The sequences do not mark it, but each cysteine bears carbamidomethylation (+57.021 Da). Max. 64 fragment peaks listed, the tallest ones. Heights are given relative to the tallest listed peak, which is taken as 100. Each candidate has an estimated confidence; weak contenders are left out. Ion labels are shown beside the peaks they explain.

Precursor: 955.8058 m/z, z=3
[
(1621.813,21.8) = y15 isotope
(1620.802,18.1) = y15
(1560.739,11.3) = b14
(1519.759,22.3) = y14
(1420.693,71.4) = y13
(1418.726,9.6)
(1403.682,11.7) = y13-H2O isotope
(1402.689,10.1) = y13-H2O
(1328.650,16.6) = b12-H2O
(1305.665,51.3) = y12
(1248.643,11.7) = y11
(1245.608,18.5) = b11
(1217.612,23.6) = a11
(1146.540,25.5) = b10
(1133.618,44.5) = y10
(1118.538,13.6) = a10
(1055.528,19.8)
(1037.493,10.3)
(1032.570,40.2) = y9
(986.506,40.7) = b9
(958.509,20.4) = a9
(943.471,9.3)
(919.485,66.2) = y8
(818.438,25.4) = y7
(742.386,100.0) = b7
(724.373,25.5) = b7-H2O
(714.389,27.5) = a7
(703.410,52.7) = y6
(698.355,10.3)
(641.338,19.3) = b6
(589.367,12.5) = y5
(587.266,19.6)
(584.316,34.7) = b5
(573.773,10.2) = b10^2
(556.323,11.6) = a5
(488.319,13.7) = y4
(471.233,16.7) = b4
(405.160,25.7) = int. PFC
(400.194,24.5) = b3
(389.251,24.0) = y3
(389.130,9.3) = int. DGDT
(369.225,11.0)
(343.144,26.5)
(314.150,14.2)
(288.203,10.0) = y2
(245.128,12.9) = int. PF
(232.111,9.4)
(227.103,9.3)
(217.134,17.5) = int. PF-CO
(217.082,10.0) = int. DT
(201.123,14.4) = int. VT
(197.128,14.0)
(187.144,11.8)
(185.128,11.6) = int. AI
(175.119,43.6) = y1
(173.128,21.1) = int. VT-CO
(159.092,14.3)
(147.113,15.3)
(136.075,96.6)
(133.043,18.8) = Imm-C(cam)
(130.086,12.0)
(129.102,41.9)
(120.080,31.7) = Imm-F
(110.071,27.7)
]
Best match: RQDAIGTPFCVTVDGDTLTDNTVTLR (prob. 99%)
Precursor error: -0.7 ppm; Share of listed intensity explained: 75%; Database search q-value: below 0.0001; Species: Prevotella intermedia; Precursor neutral mass: 2864.396 Da

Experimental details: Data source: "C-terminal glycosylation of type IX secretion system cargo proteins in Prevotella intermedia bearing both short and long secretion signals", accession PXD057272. Sample: Prevotella intermedia ATCC 25611 = DSM 20706. Recorded for this sample: strain: ATCC 25611; medium: brain-heart infusion and tryptic soy broth with hemin, vitamin K and cysteine; time: 24 h growth. For digestion, trypsin was used. Acquisition was done on Orbitrap Fusion Lumos.